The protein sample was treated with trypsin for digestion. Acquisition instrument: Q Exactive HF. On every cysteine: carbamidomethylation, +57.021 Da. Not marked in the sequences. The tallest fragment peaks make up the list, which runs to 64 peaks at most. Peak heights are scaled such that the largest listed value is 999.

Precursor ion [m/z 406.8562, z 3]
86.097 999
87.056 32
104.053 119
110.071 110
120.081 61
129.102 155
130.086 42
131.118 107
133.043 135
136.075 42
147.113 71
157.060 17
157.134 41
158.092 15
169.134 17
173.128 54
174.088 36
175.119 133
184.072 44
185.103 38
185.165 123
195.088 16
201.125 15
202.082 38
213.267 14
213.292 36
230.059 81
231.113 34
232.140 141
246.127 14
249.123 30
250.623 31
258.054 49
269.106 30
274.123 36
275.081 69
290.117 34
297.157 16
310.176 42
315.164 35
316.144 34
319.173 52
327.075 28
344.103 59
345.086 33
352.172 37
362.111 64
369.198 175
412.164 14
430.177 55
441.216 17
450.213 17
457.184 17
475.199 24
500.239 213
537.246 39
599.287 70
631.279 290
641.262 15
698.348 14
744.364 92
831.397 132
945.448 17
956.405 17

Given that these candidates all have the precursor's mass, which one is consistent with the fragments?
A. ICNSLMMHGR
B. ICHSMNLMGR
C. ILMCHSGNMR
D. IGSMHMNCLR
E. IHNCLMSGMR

A, which is ICNSLMMHGR. Matched b and y fragment ions: 12 for A, 4 for B, 1 for C, 1 for D and 2 for E.

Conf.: high
Explained peaks: imm L/I (86.097) | imm N (87.056) | imm M (104.053) | imm H (110.071) | imm C(cam) (133.043) | y1-NH3 (158.092) | internal SL-CO (173.128) | internal NS-CO (174.088) | y1 (175.119) | internal NS-H2O (184.072) | y3 2+ (185.103) | internal HG (195.088) | internal SL (201.125) | internal NS (202.082) | y2 (232.140) | a2 (246.127) | y4 2+ (250.623) | internal MH (269.106) | b2 (274.123) | internal CN (275.081) | internal NSL-H2O (297.157) | internal NSL (315.164) | y5 2+ (316.144) | internal CNS-H2O (344.103) | y3-NH3 (352.172) | internal CNS (362.111) | y3 (369.198) | b4-H2O (457.184) | b4 (475.199) | y4 (500.239) | y5 (631.279) | y6 (744.364) | y7 (831.397)